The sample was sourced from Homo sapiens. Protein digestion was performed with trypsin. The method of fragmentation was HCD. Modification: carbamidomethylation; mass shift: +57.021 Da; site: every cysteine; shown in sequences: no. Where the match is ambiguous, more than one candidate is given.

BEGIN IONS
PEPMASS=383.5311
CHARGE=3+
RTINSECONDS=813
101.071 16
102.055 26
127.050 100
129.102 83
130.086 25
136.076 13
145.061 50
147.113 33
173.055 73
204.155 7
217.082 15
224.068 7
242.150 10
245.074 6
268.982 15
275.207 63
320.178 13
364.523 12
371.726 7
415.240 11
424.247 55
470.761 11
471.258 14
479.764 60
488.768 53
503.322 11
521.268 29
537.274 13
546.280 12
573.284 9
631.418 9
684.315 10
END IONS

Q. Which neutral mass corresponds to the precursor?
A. 1147.571 Da = 3 × (m/z − 1.00728).

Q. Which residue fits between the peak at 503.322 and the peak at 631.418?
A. The gap equals 128.096 and corresponds to lysine (K), which has a residue mass of 128.095.

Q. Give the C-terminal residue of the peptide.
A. Lysine, K.

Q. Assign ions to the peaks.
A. 102.055 [immonium E]; 129.102 [y1-H2O]; 130.086 [y1-NH3]; 145.061 [a2]; 147.113 [y1]; 173.055 [b2]; 217.082 [int. ES]; 245.074 [int. DE]; 275.207 [y2]; 364.523 [y9^3+]; 371.726 [y6-H2O^2+]; 415.240 [y7-H2O^2+]; 424.247 [y7^2+]; 479.764 [y8-H2O^2+]; 488.768 [y8^2+]; 503.322 [y4]; 537.274 [y9-H2O^2+]; 546.280 [y9^2+]; 631.418 [y5]

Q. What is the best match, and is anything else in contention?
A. GDESEKLDKK (confident, 99%)